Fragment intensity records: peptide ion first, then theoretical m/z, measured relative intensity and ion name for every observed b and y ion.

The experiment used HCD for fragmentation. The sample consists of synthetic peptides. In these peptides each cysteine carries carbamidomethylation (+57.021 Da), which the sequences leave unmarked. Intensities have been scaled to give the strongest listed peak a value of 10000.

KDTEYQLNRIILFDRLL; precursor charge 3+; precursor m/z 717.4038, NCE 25
244.129 = 1196 [b2]
245.186 = 453 [y2]
401.287 = 1427 [y3]
474.219 = 778 [b4]
574.788 = 1691 [b9++]
631.330 = 1089 [b10++]
636.893 = 601 [y10++]
663.382 = 1101 [y5]
687.872 = 2864 [b11++]
693.435 = 1021 [y11++]
744.414 = 1576 [b12++]
757.464 = 1636 [y12++]
776.466 = 2148 [y6]
838.996 = 3811 [y13++]
875.462 = 930 [b14++]
889.551 = 813 [y7]
903.517 = 675 [y14++]
954.041 = 6030 [y15++]
1011.555 = 10000 [y16++]

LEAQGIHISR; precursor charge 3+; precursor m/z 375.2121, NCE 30
175.119 = 4001 [y1]
243.134 = 1809 [b2]
256.651 = 3235 [y4++]
262.151 = 3174 [y2]
341.703 = 2072 [y6++]
375.235 = 10000 [y3]
405.733 = 606 [y7++]
441.251 = 3159 [y8++]
505.773 = 662 [y9++]
512.294 = 8789 [y4]
625.378 = 1547 [y5]
682.399 = 8525 [y6]
810.458 = 1732 [y7]

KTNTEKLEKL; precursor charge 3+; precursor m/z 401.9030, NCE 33
132.102 = 7203 [y1]
230.150 = 835 [b2]
251.665 = 414 [y4++]
260.197 = 10000 [y2]
315.713 = 692 [y5++]
344.193 = 695 [b3]
380.234 = 300 [y6++]
389.239 = 5521 [y3]
408.235 = 392 [b7++]
430.758 = 1348 [y7++]
445.241 = 1322 [b4]
472.756 = 1343 [b8++]
487.779 = 1503 [y8++]
502.324 = 4983 [y4]
536.803 = 926 [b9++]
538.303 = 3112 [y9++]
574.283 = 2471 [b5]
630.419 = 4054 [y5]
702.378 = 1148 [b6]
759.461 = 1609 [y6]
815.462 = 493 [b7]
860.509 = 2702 [y7]
944.505 = 1595 [b8]
974.552 = 344 [y8]